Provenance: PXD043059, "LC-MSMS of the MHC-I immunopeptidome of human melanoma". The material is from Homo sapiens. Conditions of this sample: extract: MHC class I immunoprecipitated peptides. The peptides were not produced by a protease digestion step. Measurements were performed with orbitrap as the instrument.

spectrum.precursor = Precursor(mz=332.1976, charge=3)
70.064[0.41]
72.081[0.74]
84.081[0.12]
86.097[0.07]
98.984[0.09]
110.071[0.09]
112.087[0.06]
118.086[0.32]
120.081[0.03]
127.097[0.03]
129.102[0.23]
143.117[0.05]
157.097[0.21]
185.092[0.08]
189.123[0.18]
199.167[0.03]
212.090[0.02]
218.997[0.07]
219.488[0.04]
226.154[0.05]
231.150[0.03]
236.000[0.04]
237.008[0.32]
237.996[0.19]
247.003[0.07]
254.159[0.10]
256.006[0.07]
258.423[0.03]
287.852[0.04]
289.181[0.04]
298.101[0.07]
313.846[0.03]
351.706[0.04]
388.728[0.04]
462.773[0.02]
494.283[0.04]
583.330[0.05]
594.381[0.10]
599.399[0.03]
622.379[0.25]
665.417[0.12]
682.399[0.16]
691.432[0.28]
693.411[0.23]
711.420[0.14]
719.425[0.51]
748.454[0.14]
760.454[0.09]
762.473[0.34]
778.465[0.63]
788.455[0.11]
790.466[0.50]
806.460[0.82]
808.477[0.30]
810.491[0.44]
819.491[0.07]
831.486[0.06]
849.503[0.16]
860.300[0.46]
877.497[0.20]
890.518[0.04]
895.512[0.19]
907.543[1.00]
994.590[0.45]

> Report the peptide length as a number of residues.
9 amino acid residues.

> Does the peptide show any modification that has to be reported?
Modifications to report: none.

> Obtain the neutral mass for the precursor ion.
It is 993.571 Da, since (m/z − 1.00728) × 3 gives that value.

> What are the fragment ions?
y1 = 118.086; y2 = 189.123; y6 = 682.399; y7 = 810.491; y8 = 907.543; b2 = 185.092; b3 2+ = 157.097; b7 = 806.460; b8 = 877.497; y8-NH3 = 890.518; b7-H2O = 788.455; a7 = 778.465; a8 = 849.503; internal PK = 226.154; internal IRSH = 494.283; internal PKIRSH = 719.425; imm(P) = 70.064; imm(V) = 72.081; imm(K-NH3) = 84.081; imm(L/I) = 86.097; imm(H) = 110.071; imm(R-NH3) = 112.087

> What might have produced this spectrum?
- SPKIRSHAV | firm, 99%

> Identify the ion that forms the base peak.
For m/z 907.543, the assignment is y8: the last 8 residues (PKIRSHAV), charge 1+.

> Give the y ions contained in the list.
y1, y2, y6, y7 and y8.